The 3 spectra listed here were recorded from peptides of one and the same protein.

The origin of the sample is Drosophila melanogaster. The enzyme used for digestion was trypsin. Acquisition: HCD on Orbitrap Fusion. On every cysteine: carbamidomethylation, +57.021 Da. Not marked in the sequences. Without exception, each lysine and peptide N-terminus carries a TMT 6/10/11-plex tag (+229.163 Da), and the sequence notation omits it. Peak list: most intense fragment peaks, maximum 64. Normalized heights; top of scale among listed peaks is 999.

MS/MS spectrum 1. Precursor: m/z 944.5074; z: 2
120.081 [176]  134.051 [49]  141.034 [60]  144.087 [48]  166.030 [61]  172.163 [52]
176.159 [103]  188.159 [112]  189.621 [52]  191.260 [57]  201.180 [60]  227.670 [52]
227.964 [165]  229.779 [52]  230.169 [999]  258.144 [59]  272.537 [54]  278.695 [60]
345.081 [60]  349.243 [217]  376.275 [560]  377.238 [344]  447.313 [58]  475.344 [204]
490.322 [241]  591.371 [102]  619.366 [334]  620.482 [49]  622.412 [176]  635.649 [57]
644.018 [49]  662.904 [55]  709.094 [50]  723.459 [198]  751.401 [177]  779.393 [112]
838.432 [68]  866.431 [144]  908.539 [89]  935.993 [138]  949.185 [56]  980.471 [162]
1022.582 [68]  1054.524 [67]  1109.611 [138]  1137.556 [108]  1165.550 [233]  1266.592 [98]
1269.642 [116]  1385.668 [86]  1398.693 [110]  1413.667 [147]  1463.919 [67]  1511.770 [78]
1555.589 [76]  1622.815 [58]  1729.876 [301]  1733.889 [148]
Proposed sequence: FLECSNGQTFVK
Certainty: 0.99
Not ruled out: n/a
Peak identities:
imm F	120.08
tag ion	230.17
a1	349.24
y1	376.28
b1	377.24
y2	475.34
b2	490.32
a3	591.37
b3	619.37
y3	622.41
y4	723.46
a4	751.40
b4	779.39
a5	838.43
b5	866.43
y6	908.54
p-17^2	935.99
b6	980.47
y7	1022.58
y8	1109.61
a8	1137.56
b8	1165.55
b9	1266.59
y9	1269.64
a10	1385.67
y10	1398.69
b10	1413.67
y11	1511.77

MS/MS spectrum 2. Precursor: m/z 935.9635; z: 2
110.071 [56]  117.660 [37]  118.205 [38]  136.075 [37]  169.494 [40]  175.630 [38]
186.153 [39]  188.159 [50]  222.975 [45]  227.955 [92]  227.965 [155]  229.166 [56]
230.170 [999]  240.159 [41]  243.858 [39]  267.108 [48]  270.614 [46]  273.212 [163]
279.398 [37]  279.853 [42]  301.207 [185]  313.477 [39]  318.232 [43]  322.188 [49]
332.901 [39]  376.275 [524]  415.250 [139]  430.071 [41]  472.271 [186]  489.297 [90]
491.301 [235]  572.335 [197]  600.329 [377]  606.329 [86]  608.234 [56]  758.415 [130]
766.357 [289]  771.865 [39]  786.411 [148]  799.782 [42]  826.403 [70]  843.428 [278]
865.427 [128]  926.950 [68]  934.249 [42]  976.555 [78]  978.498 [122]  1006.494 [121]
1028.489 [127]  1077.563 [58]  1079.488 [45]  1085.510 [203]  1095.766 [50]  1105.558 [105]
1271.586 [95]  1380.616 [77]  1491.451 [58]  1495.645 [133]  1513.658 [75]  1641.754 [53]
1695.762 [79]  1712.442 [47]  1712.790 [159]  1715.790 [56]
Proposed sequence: ANGQWGYVCDDK
Certainty: 0.99
Not ruled out: n/a
Peak identities:
imm Y	136.08
tag ion	230.17
a1	273.21
b1	301.21
y1	376.28
b2	415.25
b3	472.27
y2	491.30
a4	572.34
b4	600.33
y3	606.33
a5	758.42
y4	766.36
b5	786.41
b6-17	826.40
b6	843.43
y5	865.43
p-18^2	926.95
a7	978.50
b7	1006.49
y6	1028.49
a8	1077.56
y7	1085.51
b8	1105.56
y8	1271.59
b10	1380.62
b11	1495.65

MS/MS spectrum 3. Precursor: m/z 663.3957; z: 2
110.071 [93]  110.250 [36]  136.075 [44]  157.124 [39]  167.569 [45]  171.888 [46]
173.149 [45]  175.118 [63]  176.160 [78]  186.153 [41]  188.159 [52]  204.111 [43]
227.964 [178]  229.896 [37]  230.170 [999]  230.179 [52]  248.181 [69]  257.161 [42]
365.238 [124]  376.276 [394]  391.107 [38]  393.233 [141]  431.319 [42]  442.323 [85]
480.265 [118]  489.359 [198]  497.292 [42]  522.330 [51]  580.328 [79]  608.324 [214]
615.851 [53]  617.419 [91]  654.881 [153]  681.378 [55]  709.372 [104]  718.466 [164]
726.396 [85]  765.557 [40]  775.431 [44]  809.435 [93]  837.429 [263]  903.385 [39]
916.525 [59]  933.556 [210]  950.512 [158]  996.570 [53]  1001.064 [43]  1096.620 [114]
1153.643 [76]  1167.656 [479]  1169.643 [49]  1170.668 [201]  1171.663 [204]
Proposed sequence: YSQTQIK
Certainty: 0.99
Not ruled out: n/a
Peak identities:
imm Y	136.08
tag ion	230.17
a1	365.24
y1	376.28
b1	393.23
b2	480.27
y2	489.36
a3	580.33
b3	608.32
y3	617.42
p-17^2	654.88
a4	681.38
b4	709.37
y4	718.47
a5	809.44
b5	837.43
y6-17	916.53
y6	933.56
b6	950.51

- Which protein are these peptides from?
  Tequila, isoform G (teq, Q9VSU2).